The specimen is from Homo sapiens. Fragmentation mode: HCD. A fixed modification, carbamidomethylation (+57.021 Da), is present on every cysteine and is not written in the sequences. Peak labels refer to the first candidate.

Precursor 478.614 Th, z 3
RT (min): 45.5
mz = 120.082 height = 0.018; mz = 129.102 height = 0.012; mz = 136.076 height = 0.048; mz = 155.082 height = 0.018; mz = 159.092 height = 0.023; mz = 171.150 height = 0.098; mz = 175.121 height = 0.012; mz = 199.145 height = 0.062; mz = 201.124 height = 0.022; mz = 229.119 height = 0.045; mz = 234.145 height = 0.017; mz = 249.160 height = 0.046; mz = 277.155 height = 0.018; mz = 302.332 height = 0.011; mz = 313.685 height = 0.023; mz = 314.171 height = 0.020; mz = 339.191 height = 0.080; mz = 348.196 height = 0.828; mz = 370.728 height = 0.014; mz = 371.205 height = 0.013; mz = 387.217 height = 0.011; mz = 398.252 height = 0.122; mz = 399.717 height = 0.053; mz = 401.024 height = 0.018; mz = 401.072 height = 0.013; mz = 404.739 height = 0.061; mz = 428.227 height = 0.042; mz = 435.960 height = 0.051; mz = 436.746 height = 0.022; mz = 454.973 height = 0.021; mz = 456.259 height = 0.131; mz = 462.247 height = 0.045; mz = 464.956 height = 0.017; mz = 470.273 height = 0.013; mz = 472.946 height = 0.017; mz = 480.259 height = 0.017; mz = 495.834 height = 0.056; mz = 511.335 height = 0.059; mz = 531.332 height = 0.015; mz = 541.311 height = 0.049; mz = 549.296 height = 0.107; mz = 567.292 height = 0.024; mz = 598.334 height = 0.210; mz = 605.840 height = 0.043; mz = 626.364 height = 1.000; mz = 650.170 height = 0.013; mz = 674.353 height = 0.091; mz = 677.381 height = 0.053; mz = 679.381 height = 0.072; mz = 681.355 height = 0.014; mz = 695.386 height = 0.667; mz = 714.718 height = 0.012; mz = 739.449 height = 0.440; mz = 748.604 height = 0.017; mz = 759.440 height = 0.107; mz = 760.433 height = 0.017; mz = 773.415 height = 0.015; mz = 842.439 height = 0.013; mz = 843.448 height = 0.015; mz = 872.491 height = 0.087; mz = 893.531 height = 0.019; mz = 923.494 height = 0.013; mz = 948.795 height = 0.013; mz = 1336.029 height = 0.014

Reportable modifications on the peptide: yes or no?
Nope.

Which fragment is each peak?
[(129.102, "y1-H2O"), (155.082, "internal PG"), (201.124, "internal ID-CO"), (229.119, "internal ID"), (234.145, "y2"), (313.685, "b6^2"), (339.191, "y7-H2O^2"), (348.196, "y7^2"), (371.205, "y3"), (398.252, "b4"), (404.739, "y8^2"), (428.227, "y4"), (462.247, "y9^2"), (511.335, "b5"), (541.311, "y5"), (598.334, "y6"), (626.364, "b6"), (677.381, "y7-H2O"), (695.386, "y7"), (739.449, "b7"), (893.531, "b9"), (923.494, "y9")]

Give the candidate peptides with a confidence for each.
1. RAVAIDLPGLGHSK [99%]

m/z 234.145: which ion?
For m/z 234.145, the assignment is y2: the last 2 residues (SK), charge 1+.

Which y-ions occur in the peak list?
y2, y3, y4, y5, y6, y7, y8 and y9.

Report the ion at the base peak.
That peak, m/z 626.364, is b6: the first 6 residues (RAVAID), charge 1+.

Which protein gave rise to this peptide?
Putative protein-lysine deacylase ABHD14B (ABHD14B, Q96IU4), residues 63 to 76.